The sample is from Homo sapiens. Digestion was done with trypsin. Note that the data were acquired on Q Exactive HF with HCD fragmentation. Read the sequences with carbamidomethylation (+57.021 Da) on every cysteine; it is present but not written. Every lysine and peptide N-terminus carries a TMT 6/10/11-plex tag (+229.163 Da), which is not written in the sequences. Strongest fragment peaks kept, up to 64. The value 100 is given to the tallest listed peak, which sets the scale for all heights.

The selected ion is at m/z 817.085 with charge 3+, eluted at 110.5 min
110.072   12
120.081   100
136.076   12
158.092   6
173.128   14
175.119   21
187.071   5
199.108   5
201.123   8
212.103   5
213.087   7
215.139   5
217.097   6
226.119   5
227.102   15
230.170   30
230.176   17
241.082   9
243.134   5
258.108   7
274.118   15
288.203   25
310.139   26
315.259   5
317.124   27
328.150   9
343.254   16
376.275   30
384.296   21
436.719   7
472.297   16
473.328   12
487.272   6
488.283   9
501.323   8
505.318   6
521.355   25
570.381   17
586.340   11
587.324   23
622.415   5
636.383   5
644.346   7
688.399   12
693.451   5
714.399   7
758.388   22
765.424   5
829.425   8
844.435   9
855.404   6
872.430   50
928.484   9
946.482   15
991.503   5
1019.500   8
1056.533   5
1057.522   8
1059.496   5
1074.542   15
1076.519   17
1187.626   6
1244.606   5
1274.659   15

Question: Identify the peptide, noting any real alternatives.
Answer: IEDGNNFGVSIQEETVAELR 99%

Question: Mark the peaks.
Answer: 175.119 -> y1; 288.203 -> y2; 488.283 -> y4; 688.399 -> y6; 946.482 -> y8; 1074.542 -> y9; 1187.626 -> y10; 1274.659 -> y11; 343.254 -> b1; 472.297 -> b2; 587.324 -> b3; 644.346 -> b4; 758.388 -> b5; 872.430 -> b6; 1019.500 -> b7; 1076.519 -> b8; 158.092 -> y1-NH3; 1056.533 -> y9-H2O; 1057.522 -> y9-NH3; 855.404 -> b6-NH3; 1059.496 -> b8-NH3; 1244.606 -> b10-H2O; 315.259 -> a1; 844.435 -> a6; 991.503 -> a7; 173.128 -> int(SI-CO); 201.123 -> int(SI); 215.139 -> int(EL-CO); 243.134 -> int(EL); 258.108 -> int(QE); 120.081 -> immonium F; 230.170 -> tag ion

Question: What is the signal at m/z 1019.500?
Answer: That's b7 at m/z 1019.500, in other words the first 7 residues (IEDGNNF), charge 1+.